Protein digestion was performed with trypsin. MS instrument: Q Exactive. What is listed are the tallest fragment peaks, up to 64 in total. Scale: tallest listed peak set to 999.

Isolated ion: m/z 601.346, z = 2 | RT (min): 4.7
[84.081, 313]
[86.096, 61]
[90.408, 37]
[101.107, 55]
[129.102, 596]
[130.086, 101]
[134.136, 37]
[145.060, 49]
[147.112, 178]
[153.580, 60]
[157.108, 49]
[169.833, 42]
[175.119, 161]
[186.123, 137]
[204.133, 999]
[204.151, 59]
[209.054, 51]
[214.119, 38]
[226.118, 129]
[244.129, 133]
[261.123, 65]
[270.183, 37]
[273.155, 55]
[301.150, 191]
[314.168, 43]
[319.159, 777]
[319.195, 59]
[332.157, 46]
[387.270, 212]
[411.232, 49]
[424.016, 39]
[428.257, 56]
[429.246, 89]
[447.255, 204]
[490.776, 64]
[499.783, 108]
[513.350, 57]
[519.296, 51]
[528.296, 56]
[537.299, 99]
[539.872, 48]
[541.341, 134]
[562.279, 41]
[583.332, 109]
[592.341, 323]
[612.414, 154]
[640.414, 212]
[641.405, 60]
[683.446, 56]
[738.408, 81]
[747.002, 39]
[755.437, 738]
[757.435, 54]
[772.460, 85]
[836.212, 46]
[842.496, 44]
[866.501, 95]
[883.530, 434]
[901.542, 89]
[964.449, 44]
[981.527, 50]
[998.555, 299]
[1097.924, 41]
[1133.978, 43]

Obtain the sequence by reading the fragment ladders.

A precursor at m/z 601.346 with charge 2+ means a neutral mass of 1200.677 Da.

y ladder from the C-terminus, baseline water + proton = 19.018:
y1 147.112: +128.094 = K
y2 204.133: +57.021 = G
y3 319.159: +115.026 = possibly D
y4 447.255: +128.096 = K
y5 562.279: +115.024 = D
Interval from the last y ion to the full peptide (MH+): 639.41 = an open gap

b ladder as read from the N-terminus, with a proton (1.007) as the base:
b? 428.257: +427.250 = an open gap
b? 541.341: +113.084 = L/I
b? 640.414: +99.073 = V
b? 755.437: +115.023 = D
b? 883.530: +128.093 = K
b? 998.555: +115.025 = possibly D
Step from the last b ion to MH+ less water: 185.12 = a mass that would fit G + K

That gives [427.250]LVDK[115.025]GK; these steps do not settle the rest. I and L are not distinguished.

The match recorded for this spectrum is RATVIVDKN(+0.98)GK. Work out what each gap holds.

Gap 427.250 -> RATV (427.254)
Gap 115.025 -> N(+0.98) (115.027)
Its calculated mass is 1200.683 Da, and the precursor gives 1200.677.

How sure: very high, 99%
Peak annotations: {"147.112": "y1", "204.133": "y2", "319.159": "y3", "447.255": "y4", "562.279": "y5", "428.257": "b4", "541.341": "b5", "640.414": "b6", "755.437": "b7", "883.530": "b8", "998.555": "b9", "499.783": "b9++", "528.296": "b10++", "129.102": "y1-H2O", "130.086": "y1-NH3", "186.123": "y2-H2O", "301.150": "y3-H2O", "429.246": "y4-H2O", "411.232": "b4-NH3", "738.408": "b7-NH3", "866.501": "b8-NH3", "981.527": "b9-NH3", "490.776": "b9-H2O++", "513.350": "a5", "612.414": "a6", "592.341": "precursor-H2O++", "244.129": "internal-DK", "84.081": "imm K-NH3", "86.096": "imm L/I", "101.107": "imm K"}